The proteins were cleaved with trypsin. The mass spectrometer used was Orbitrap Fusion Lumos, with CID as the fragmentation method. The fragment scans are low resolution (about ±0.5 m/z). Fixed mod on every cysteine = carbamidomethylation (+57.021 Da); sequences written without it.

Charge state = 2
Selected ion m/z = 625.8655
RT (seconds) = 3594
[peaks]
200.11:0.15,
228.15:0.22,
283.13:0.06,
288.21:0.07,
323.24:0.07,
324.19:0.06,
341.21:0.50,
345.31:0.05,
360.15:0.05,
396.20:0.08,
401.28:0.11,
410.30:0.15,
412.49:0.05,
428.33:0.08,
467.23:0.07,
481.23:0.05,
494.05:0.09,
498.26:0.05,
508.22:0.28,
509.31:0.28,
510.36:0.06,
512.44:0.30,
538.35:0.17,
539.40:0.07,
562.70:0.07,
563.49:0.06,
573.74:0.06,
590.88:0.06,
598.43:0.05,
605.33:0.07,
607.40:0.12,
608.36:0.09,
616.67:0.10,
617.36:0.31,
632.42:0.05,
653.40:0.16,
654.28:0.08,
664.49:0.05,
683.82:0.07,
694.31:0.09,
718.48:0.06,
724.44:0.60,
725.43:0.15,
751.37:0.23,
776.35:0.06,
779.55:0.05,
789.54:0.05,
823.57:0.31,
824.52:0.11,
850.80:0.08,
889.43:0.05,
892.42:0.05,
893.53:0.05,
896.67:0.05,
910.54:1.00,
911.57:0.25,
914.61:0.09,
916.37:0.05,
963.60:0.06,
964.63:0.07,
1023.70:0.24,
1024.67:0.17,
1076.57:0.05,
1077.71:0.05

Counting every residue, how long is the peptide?
It contains 11 residues.

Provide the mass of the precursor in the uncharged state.
The neutral mass is 1249.716 Da, from (m/z − 1.00728) × 2.

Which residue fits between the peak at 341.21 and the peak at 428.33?
A residue mass of 87.03, that of serine (S), matches the observed gap of 87.12.

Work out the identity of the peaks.
y2+ at 288.21 | y3+ at 401.28 | y4+ at 538.35 | y5+ at 653.40 | y6+ at 724.44 | y7+ at 823.57 | y8+ at 910.54 | y9+ at 1023.70 | y9++ at 512.44 | b2+ at 228.15 | b3+ at 341.21 | b4+ at 428.33 | b6+ at 598.43 | b9+ at 963.60 | b10+ at 1076.57 | y8-NH3+ at 893.53 | b3-H2O+ at 323.24 | b4-H2O+ at 410.30 | a2+ at 200.11 | y4+ isotope at 539.40 | y5+ isotope at 654.28 | y6+ isotope at 725.43 | y7+ isotope at 824.52 | y8+ isotope at 911.57 | y9+ isotope at 1024.67

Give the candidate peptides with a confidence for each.
NLLSVADHLLR, very high, 99%

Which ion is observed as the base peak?
The ion observed at m/z 910.54 is y8+. It represents the last 8 residues (SVADHLLR), charge 1+.